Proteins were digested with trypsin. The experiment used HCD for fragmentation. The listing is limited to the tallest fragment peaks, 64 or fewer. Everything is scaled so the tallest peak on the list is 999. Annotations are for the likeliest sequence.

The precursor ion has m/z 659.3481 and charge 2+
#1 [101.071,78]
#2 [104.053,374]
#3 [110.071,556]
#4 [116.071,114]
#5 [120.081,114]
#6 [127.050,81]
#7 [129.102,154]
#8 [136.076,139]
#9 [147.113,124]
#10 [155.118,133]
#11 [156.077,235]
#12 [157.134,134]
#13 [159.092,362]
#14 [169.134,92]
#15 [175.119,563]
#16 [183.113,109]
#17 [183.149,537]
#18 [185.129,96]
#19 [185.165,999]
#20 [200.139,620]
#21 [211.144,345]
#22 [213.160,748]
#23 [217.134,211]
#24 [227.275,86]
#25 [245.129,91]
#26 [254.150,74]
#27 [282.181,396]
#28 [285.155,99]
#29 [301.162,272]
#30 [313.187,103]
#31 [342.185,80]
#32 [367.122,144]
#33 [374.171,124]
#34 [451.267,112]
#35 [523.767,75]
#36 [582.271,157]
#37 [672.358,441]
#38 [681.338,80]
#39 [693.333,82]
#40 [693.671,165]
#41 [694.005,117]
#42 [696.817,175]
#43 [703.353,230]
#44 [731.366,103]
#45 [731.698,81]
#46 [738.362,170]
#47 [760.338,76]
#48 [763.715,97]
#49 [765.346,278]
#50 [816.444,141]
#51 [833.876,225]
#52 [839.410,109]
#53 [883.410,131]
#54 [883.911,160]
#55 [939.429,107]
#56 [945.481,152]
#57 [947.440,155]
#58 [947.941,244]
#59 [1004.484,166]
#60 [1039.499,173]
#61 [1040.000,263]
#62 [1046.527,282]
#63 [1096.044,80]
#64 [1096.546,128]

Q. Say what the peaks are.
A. 175.119 (y_1 +R); 451.267 (y_3 +YL); 703.353 (y_5 +HD); 816.444 (y_6 +I); 945.481 (y_7 +E); 1046.527 (y_8 +T); 523.767 (y_8^2+); 254.150 (b_3-H2O); 110.071 (imm. H); 136.076 (imm. Y)

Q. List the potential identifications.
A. GTITEIHDYLR
Probability: 99%

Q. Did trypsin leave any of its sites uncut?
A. No.

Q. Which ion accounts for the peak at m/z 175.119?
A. The peak at m/z 175.119 comes from y_1, that is, the last residue (R), charge 1+.

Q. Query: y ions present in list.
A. y1, y3, y5, y6, y7 and y8.